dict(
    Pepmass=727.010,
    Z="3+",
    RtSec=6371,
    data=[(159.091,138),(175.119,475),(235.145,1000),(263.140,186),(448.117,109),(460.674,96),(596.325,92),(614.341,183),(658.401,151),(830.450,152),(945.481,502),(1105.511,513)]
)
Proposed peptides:
* VSGESMIDAAIC(+57.02)DGDWVVVR - 90%
Modifications: carbamidomethylation on C12
Elemental formula: C92H147N25O32S2
Theoretical neutral mass: 2178.0085 Da
Share of listed intensity explained: 54%
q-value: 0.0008
From protein: Transcriptional repressor LexA (lexA, A0ACD4BA05)
Measured neutral mass: 2178.008 Da
Peaks accounted for:
imm(W) 159.091
y1 175.119
y5 658.401
y7 830.450
y8 945.481
y9 1105.511

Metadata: The sample was sourced from Microbacterium sp. Conditions of this sample: strain: HG3. Proteins were digested with trypsin. Source instrument: Q Exactive HF.